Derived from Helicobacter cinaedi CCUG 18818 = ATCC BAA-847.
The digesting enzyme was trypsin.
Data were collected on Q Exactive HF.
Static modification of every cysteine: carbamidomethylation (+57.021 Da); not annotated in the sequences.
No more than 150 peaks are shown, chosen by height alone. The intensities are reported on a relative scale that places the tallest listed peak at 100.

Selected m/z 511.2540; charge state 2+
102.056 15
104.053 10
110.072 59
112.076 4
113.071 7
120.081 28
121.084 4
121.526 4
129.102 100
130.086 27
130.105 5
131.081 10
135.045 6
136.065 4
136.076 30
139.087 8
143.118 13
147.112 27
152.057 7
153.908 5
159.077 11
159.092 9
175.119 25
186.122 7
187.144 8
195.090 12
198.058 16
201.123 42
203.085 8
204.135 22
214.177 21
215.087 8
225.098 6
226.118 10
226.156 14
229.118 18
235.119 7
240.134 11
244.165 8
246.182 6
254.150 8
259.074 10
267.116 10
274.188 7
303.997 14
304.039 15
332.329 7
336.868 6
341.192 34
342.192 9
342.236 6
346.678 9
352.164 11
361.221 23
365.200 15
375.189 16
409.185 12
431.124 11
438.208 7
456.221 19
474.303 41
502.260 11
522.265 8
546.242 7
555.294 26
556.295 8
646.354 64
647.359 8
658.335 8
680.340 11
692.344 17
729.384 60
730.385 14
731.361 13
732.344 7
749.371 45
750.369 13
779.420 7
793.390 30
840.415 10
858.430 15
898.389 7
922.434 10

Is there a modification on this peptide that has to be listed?
Affirmative: oxidation on M3.

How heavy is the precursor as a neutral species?
Evaluating 2 × (m/z − 1.00728) gives 1020.493 Da.

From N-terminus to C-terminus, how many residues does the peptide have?
Residues: 9.

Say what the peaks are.
imm E at 102.056; imm M at 104.053; y1 at 175.119; a2 at 201.123; b2 at 229.118; y2 at 274.188; y3 at 361.221; y4 at 474.303; y6 at 646.354; y6+i at 647.359; y7 at 793.390; y8-CH4SO at 858.430; y8 at 922.434

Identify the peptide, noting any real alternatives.
VEM[+15.9949]GDLSVR
Certainty: 0.99